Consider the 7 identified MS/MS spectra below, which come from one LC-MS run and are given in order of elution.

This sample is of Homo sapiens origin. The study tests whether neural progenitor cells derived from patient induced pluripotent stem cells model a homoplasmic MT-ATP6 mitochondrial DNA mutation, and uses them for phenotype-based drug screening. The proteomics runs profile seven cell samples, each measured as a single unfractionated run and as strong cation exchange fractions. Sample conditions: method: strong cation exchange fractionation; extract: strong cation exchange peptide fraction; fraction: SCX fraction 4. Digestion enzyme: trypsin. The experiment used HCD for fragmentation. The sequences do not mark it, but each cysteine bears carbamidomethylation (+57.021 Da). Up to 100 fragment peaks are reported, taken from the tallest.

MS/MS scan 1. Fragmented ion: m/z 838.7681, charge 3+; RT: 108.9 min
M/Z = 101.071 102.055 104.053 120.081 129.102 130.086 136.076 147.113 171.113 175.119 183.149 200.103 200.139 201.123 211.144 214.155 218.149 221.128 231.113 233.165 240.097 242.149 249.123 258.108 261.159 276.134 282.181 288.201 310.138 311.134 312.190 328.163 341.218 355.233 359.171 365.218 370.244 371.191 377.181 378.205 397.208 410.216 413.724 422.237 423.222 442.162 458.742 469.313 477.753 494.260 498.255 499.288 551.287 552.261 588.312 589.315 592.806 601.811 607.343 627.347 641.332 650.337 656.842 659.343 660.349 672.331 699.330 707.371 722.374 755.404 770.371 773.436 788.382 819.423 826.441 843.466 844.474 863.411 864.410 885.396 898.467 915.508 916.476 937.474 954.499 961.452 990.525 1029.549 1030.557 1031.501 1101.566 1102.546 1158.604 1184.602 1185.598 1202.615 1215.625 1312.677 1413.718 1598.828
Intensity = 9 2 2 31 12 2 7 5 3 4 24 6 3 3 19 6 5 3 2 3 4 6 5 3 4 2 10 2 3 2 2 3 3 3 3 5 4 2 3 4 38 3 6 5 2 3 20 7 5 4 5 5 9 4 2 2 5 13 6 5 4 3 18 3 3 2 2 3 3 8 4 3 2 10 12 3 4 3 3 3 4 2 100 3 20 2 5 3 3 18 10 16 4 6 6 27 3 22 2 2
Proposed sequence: KGLAEQQAQFTPLADPPDIEFAK - almost certain, 99%
Interpreted peaks:
* 147.11 = y1
* 218.15 = y2
* 365.22 = y3
* 494.26 = y4
* 607.34 = y5
* 722.37 = y6
* 819.42 = y7
* 410.22 = y7^2+
* 916.48 = y8
* 458.74 = y8^2+
* 1031.50 = y9
* 1102.55 = y10
* 1215.63 = y11
* 1312.68 = y12
* 656.84 = y12^2+
* 1413.72 = y13
* 707.37 = y13^2+
* 370.24 = b4
* 499.29 = b5
* 627.35 = b6
* 755.40 = b7
* 378.21 = b7^2+
* 826.44 = b8
* 413.72 = b8^2+
* 954.50 = b9
* 477.75 = b9^2+
* 1101.57 = b10
* 551.29 = b10^2+
* 1202.62 = b11
* 601.81 = b11^2+
* 650.34 = b12^2+
* 1598.83 = b15
* 1184.60 = b22^2+
* 129.10 = y1-H2O
* 130.09 = y1-NH3
* 200.14 = y2-H2O
* 201.12 = y2-NH3
* 898.47 = y8-H2O
* 282.18 = b3-NH3
* 937.47 = b9-NH3
* 1185.60 = b11-NH3
* 592.81 = b11-H2O^2+
* 641.33 = b12-H2O^2+
* 171.11 = int GL
* 183.15 = int PL-CO
* 200.10 = int QA
* 211.14 = int PL
* 221.13 = int FT-CO
* 231.11 = int FT-H2O
* 240.10 = int EQ-H2O
* 242.15 = int GLA
* 249.12 = int FT
* 258.11 = int EQ
* 276.13 = int QF
* 310.14 = int DPP
* 312.19 = int TPL
* 328.16 = int QQA
* 359.17 = int QFT-H2O
* 371.19 = int GLAE
* 377.18 = int QFT
* 397.21 = int PLAD
* 423.22 = int PPDI
* 699.33 = int PPDIEF
* 101.07 = imm(Q)
* 102.06 = imm(E)
* 120.08 = imm(F)

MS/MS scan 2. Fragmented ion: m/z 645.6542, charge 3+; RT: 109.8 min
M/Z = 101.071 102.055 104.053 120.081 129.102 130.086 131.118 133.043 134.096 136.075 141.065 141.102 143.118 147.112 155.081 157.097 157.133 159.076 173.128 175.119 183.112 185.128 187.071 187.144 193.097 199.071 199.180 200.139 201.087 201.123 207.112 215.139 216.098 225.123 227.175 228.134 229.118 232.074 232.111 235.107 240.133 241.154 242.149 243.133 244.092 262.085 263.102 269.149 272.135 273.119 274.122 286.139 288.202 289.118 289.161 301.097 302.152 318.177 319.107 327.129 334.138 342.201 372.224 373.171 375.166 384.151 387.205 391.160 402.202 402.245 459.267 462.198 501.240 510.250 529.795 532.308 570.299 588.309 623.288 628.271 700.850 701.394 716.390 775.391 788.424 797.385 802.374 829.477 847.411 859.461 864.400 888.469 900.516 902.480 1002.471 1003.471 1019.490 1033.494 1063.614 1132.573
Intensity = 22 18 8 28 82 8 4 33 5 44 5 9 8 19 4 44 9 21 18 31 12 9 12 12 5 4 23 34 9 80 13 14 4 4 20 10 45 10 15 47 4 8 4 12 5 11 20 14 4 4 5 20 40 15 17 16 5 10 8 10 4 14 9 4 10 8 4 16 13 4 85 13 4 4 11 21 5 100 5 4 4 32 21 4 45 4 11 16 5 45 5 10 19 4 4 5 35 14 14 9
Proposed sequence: GVESQGMLLCASIEGINR isolated at M+1 - highly likely, 90%
Interpreted peaks:
* 175.12 = y1
* 289.16 = y2
* 402.25 = y3
* 459.27 = y4
* 588.31 = y5
* 701.39 = y6
* 788.42 = y7
* 859.46 = y8
* 1019.49 = y9
* 510.25 = y9^2+
* 1132.57 = y10
* 157.10 = b2
* 286.14 = b3
* 373.17 = b4
* 802.37 = b8
* 272.14 = y2-NH3
* 570.30 = y5-H2O
* 1002.47 = y9-NH3
* 129.10 = a2
* 273.12 = int SQG
* 301.10 = int CAS-H2O
* 302.15 = int GML
* 319.11 = int CAS
* 387.21 = int LLC
* 101.07 = imm(Q)
* 102.06 = imm(E)
* 104.05 = imm(M)
* 133.04 = imm(C(cam))
* 1003.47 = y9-NH3 iso1

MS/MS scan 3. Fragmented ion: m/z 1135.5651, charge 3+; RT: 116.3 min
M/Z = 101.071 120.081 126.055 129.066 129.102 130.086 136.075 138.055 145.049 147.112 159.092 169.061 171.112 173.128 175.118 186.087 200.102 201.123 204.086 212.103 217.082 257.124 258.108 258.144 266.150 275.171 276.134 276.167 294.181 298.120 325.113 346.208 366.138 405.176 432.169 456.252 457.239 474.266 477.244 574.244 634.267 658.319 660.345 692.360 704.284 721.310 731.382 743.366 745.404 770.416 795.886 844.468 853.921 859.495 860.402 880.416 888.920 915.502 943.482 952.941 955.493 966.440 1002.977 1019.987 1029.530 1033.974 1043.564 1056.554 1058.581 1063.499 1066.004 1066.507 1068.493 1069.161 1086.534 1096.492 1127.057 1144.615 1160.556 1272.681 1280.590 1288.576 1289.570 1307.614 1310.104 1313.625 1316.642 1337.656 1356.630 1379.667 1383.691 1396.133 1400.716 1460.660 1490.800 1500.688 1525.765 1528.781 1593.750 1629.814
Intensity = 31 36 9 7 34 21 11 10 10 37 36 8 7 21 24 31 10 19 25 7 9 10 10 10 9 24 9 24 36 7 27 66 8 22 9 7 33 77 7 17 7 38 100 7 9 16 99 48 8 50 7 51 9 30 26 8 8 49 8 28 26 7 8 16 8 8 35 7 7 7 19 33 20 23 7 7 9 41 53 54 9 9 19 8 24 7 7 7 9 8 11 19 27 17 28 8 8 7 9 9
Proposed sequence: GQPPVPHEIPTSMEFQEVQQTQALAWQAQK isolated at M+1 - highly likely, 90%
Interpreted peaks:
* 147.11 = y1
* 275.17 = y2
* 346.21 = y3
* 474.27 = y4
* 660.35 = y5
* 731.38 = y6
* 844.47 = y7
* 915.50 = y8
* 1043.56 = y9
* 1144.62 = y10
* 1272.68 = y11
* 1400.72 = y12
* 186.09 = b2
* 955.49 = b9
* 952.94 = b17^2+
* 1066.51 = b19^2+
* 129.10 = y1-H2O
* 130.09 = y1-NH3
* 258.14 = y2-NH3
* 456.25 = y4-H2O
* 457.24 = y4-NH3
* 1383.69 = y12-NH3
* 692.36 = y12-NH3^2+
* 943.48 = y16-H2O^2+
* 1337.66 = y23-NH3^2+
* 169.06 = b2-NH3
* 200.10 = int QA
* 257.12 = int QQ
* 258.11 = int QE
* 276.13 = int FQ
* 294.18 = int PPV
* 405.18 = int EFQ
* 477.24 = int PHEI
* 101.07 = imm(Q)
* 120.08 = imm(F)
* 159.09 = imm(W)

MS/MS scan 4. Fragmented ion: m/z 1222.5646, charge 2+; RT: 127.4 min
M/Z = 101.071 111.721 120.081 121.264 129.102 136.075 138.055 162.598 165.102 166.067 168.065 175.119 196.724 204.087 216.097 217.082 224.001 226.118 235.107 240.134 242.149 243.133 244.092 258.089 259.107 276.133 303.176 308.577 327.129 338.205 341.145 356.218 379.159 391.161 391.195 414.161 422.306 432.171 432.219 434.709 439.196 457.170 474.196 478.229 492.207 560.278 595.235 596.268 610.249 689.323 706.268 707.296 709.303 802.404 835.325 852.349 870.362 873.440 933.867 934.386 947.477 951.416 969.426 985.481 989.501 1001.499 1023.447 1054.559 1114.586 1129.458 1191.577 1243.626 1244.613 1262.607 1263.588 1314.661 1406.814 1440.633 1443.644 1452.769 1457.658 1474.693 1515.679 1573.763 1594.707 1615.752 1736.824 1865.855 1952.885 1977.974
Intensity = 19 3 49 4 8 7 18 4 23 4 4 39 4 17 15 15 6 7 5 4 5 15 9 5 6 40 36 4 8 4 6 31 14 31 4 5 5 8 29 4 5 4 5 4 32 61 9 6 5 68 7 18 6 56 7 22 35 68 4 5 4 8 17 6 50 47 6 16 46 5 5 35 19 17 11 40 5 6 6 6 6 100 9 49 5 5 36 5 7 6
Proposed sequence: FQDTSQYVCAELQALEQEQR isolated at M+1 - highly likely, 90%
Interpreted peaks:
* 175.12 = y1
* 303.18 = y2
* 432.22 = y3
* 560.28 = y4
* 689.32 = y5
* 802.40 = y6
* 873.44 = y7
* 1001.50 = y8
* 1114.59 = y9
* 1243.63 = y10
* 1314.66 = y11
* 1474.69 = y12
* 1573.76 = y13
* 1736.82 = y14
* 276.13 = b2
* 391.16 = b3
* 492.21 = b4
* 707.30 = b6
* 870.36 = b7
* 969.43 = b8
* 1129.46 = b9
* 1457.66 = y12-NH3
* 259.11 = b2-NH3
* 474.20 = b4-H2O
* 852.35 = b7-H2O
* 951.42 = b8-H2O
* 216.10 = int SQ
* 217.08 = int DT
* 242.15 = int LQ
* 243.13 = int EL
* 244.09 = int QD
* 379.16 = int SQY
* 391.20 = int QYV
* 432.17 = int QDTS
* 478.23 = int SQYV
* 101.07 = imm(Q)
* 120.08 = imm(F)
* 136.08 = imm(Y)

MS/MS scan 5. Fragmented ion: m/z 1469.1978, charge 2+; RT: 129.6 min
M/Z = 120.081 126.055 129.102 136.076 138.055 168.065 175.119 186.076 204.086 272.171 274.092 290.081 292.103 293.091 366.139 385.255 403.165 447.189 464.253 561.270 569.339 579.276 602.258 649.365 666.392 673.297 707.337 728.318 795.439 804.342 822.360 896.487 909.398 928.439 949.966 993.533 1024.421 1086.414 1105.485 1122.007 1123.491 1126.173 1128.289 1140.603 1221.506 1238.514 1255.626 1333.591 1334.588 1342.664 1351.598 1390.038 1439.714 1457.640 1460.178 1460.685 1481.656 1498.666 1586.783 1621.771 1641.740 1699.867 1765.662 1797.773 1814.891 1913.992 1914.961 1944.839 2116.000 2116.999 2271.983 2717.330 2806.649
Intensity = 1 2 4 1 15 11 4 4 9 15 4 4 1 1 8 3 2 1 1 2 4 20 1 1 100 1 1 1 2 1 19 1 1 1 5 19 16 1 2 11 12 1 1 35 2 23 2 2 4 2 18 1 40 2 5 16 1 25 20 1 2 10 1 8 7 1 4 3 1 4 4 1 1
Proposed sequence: KTSFDQDSDVDIFPSDFPTEPPSLPR - almost certain, 99%
Interpreted peaks:
* 175.12 = y1
* 272.17 = y2
* 385.26 = y3
* 569.34 = y5
* 666.39 = y6
* 795.44 = y7
* 896.49 = y8
* 993.53 = y9
* 1140.60 = y10
* 1255.63 = y11
* 1342.66 = y12
* 1439.71 = y13
* 1586.78 = y14
* 1699.87 = y15
* 1814.89 = y16
* 2116.00 = y19
* 464.25 = b4
* 579.28 = b5
* 707.34 = b6
* 822.36 = b7
* 909.40 = b8
* 1024.42 = b9
* 1123.49 = b10
* 1238.51 = b11
* 1351.60 = b12
* 1498.67 = b13
* 1797.77 = b16
* 1944.84 = b17
* 2271.98 = b20
* 649.37 = y6-NH3
* 561.27 = b5-H2O
* 804.34 = b7-H2O
* 1105.49 = b10-H2O
* 1481.66 = b13-NH3
* 1460.18 = parent-H2O^2+
* 1460.69 = parent-NH3^2+
* 447.19 = int FPSD
* 120.08 = imm(F)

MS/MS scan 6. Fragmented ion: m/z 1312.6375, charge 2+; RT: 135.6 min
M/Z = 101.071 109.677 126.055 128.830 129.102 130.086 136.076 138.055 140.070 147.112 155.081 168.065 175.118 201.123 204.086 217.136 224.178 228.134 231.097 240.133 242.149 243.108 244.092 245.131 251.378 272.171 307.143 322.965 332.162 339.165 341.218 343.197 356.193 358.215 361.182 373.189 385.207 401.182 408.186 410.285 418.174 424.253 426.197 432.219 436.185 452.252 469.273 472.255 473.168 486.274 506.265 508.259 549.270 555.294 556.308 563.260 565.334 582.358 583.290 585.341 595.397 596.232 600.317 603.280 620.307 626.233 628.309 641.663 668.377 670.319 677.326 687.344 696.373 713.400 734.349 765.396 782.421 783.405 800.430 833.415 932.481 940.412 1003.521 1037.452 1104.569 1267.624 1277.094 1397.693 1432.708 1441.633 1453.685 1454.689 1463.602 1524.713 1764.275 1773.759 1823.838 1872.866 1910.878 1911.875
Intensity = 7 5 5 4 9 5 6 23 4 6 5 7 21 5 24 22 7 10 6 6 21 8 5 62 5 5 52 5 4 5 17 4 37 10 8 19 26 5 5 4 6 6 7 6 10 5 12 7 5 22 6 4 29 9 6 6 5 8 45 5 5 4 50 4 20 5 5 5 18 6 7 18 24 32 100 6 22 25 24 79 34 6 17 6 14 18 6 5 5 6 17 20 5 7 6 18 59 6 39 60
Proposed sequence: LMLQNISPSDAGEYTAVVGQLECK isolated at M+1 - highly likely, 90%
Interpreted peaks:
* 147.11 = y1
* 307.14 = y2
* 436.19 = y3
* 549.27 = y4
* 677.33 = y5
* 734.35 = y6
* 833.42 = y7
* 932.48 = y8
* 1003.52 = y9
* 1104.57 = y10
* 1267.62 = y11
* 1453.69 = y13
* 1823.84 = y17
* 1910.88 = y18
* 245.13 = b2
* 358.22 = b3
* 486.27 = b4
* 600.32 = b5
* 713.40 = b6
* 800.43 = b7
* 129.10 = y1-H2O
* 130.09 = y1-NH3
* 418.17 = y3-H2O
* 583.29 = b5-NH3
* 696.37 = b6-NH3
* 782.42 = b7-H2O
* 783.41 = b7-NH3
* 217.14 = a2
* 201.12 = int IS
* 228.13 = int NI
* 242.15 = int LQ
* 243.11 = int QN
* 244.09 = int DAG
* 356.19 = int LQN
* 373.19 = int MLQ
* 385.21 = int ISPS
* 469.27 = int LQNI
* 101.07 = imm(Q)
* 136.08 = imm(Y)
* 1454.69 = y13 iso1
* 1911.88 = y18 iso1

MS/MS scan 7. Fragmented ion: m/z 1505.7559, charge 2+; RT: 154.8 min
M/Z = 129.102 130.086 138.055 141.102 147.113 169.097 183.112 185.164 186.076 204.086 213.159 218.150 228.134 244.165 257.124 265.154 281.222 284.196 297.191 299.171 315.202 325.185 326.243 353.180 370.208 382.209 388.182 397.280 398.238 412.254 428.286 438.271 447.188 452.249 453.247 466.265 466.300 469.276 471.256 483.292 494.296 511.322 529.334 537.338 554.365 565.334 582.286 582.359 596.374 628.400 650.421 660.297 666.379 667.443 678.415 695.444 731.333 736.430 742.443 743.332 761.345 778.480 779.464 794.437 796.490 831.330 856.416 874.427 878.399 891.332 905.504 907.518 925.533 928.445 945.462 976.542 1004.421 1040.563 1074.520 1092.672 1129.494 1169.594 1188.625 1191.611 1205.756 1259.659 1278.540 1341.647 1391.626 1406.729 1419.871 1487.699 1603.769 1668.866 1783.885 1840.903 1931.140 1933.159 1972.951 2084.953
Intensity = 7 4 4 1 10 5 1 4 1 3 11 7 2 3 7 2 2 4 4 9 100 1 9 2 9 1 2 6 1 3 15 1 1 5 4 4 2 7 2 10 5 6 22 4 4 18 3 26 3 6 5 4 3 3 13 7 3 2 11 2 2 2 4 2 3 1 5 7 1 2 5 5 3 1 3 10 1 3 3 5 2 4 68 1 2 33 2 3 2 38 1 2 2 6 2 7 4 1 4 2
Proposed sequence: LVIANALTEDEGDYVFAPDAYNVTLPAK isolated at M+1 - highly likely, 90%
Interpreted peaks:
* 147.11 = y1
* 218.15 = y2
* 315.20 = y3
* 428.29 = y4
* 529.33 = y5
* 628.40 = y6
* 742.44 = y7
* 905.50 = y8
* 976.54 = y9
* 1188.63 = y11
* 1259.66 = y12
* 1406.73 = y13
* 1668.87 = y15
* 1783.89 = y16
* 1840.90 = y17
* 213.16 = b2
* 326.24 = b3
* 397.28 = b4
* 511.32 = b5
* 582.36 = b6
* 695.44 = b7
* 796.49 = b8
* 925.53 = b9
* 1040.56 = b10
* 1169.59 = b11
* 1341.65 = b13
* 1603.77 = b15
* 129.10 = y1-H2O
* 130.09 = y1-NH3
* 297.19 = y3-H2O
* 494.30 = b5-NH3
* 565.33 = b6-NH3
* 678.42 = b7-NH3
* 778.48 = b8-H2O
* 779.46 = b8-NH3
* 907.52 = b9-H2O
* 1487.70 = b14-NH3
* 185.16 = a2
* 554.37 = a6
* 141.10 = int AP-CO
* 169.10 = int AP
* 257.12 = int ANA
* 284.20 = int VIA
* 299.17 = int IAN
* 370.21 = int IANA
* 398.24 = int VIAN
* 447.19 = int PDAY
* 660.30 = int PDAYNV